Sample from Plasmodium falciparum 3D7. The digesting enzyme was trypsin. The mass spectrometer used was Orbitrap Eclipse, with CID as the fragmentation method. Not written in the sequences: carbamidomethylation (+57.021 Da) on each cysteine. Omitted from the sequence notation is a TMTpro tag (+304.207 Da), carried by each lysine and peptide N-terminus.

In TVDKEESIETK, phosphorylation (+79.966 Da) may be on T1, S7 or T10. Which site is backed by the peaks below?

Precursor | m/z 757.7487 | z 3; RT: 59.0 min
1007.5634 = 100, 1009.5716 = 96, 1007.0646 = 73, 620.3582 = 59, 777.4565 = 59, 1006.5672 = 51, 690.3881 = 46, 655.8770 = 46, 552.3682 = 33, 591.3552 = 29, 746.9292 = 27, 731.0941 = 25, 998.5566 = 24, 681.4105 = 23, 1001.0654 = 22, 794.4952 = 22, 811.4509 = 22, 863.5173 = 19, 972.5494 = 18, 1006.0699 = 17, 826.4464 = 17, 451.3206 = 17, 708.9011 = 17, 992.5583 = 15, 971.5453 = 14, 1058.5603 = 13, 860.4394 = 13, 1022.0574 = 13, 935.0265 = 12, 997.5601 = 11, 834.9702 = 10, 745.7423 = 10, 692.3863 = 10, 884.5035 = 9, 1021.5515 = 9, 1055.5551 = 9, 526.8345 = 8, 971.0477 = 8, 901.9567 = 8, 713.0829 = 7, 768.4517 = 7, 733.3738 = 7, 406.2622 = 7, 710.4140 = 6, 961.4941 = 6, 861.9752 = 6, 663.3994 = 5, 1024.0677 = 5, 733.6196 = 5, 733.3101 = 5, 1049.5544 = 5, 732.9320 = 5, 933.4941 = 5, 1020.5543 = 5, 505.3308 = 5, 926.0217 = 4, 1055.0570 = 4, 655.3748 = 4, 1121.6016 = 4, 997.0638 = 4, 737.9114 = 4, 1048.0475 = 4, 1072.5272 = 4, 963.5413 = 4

For y2+ at 552.3682, y3+ at 681.4105 and y4+ at 794.4952, S7 gives a match and placement on T10 gives none. The assignment to S7 agrees with b5++ at 591.3552, b3+ at 620.3582 and b6++ at 655.8770, while the assignment to T1 does not. The modified site is S7, giving TVDKEES(+79.97)IETK.

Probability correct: 99%
Assigned peaks: b3+ at 620.3582 | b7-H3PO4++ at 690.3881 | b6++ at 655.8770 | y2+ at 552.3682 | b5++ at 591.3552 | b8-H3PO4++ at 746.9292 | y3+ at 681.4105 | y4+ at 794.4952 | b9-H3PO4++ at 811.4509 | y5-H3PO4+ at 863.5173 | y8++ at 826.4464 | y1+ at 451.3206 | y6-H3PO4+ at 992.5583 | b9++ at 860.4394 | y9-H3PO4++ at 834.9702 | y10-H3PO4++ at 884.5035 | b4++ at 526.8345 | b10-H2O++ at 901.9567 | b1+ at 406.2622 | y5+ at 961.4941 | b10-H3PO4++ at 861.9752 | y3-H2O+ at 663.3994 | y10++ at 933.4941 | b2+ at 505.3308 | y7-H3PO4+ at 1121.6016 | y6-H2O+ at 1072.5272